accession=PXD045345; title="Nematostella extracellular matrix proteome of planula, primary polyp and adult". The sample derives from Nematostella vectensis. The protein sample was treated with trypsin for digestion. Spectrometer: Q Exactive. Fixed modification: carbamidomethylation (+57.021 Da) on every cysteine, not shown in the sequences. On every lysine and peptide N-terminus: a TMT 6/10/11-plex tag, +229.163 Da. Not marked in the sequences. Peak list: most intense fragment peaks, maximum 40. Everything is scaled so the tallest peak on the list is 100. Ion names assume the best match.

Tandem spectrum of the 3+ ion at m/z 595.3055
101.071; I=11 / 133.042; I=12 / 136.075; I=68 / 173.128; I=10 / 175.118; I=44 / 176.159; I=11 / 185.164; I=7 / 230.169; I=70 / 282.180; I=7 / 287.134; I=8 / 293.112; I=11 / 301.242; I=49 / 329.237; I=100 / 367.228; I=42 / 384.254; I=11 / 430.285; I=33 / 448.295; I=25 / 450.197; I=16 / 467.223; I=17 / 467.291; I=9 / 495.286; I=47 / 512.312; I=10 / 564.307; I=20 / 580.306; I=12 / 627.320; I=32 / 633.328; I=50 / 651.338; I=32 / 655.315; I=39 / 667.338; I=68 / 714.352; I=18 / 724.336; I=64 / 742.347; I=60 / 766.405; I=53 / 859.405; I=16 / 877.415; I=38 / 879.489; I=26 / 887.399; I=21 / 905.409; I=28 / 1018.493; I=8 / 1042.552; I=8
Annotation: y1 +R at 175.118 | y3 +YE at 467.223 | y4 +I at 580.306 | y5 +S at 667.338 | y6 +V at 766.405 | y7 +L at 879.489 | y8 +Y at 1042.552 | b1 +H at 367.228 | b2 +Q at 495.286 | b3 +C at 655.315 | b4 +S at 742.347 | b5 +Y at 905.409 | b6 +L at 1018.493 | y2-NH3 at 287.134 | y3-NH3 at 450.197 | b4-H2O at 724.336 | b5-H2O at 887.399 | a2 at 467.291 | a3 at 627.320 | a4 at 714.352 | a5 at 877.415 | int(YE) at 293.112 | immonium Q at 101.071 | immonium C(cam) at 133.042 | immonium Y at 136.075 | whole tag at 230.169
Ranked matches: {"HQCSYLVSIYER": "99%"}
PTMs: only the fixed ones
Chemical formula: C76[13C]4H123N20[15N]O23S
Calculated mass: 1782.8926 Da
Bond coverage: 10 of 11
From protein: Sestrin (NEMVEDRAFT_v1g188161, A7SCG7)
Position in protein: 183-194
Species: Nematostella vectensis
Measured neutral mass: 1782.895 Da
Residues whose order the peaks leave open: Y10-E11